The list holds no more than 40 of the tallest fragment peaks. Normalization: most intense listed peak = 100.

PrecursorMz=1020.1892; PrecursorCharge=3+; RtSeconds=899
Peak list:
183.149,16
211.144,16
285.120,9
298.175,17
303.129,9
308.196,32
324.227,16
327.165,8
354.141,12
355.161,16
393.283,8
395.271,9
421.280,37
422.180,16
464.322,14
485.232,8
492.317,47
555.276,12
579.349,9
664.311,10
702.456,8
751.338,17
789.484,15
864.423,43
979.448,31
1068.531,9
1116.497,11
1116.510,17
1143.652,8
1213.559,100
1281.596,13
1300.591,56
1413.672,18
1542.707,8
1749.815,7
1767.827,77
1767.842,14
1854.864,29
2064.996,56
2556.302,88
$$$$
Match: ASGSLSPPILAPLSPGAEISPHDLSLESC[+57.0215]R
Estimated confidence: 99%
PTMs: carbamidomethylation on C29 | Share of listed intensity explained: 85% | Residues whose order the peaks leave open: A1-S4, L5-S6, P7-A11, P12-L13, P15-A17, L26-E27, S28-R30
Interpreted peaks:
183.149,int PI-CO
211.144,int PI
285.120,b4-H2O
298.175,int LSP
303.129,b4
308.196,int PPI
324.227,int PIL
355.161,int PGAE
421.280,int PPIL
422.180,y3
485.232,b6-H2O
492.317,int PPILA
555.276,int PGAEIS
664.311,y5
751.338,y6
864.423,y7
979.448,y8
1116.510,y9
1213.559,y10
1300.591,y11
1413.672,y12
1542.707,y13
1749.815,y16-H2O
1767.827,y16
1854.864,y17
2064.996,y19
2556.302,y24

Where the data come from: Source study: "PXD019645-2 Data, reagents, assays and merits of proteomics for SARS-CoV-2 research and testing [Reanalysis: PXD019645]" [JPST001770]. The peptides result from digestion with trypsin. The instrument in this experiment was Orbitrap Fusion Lumos.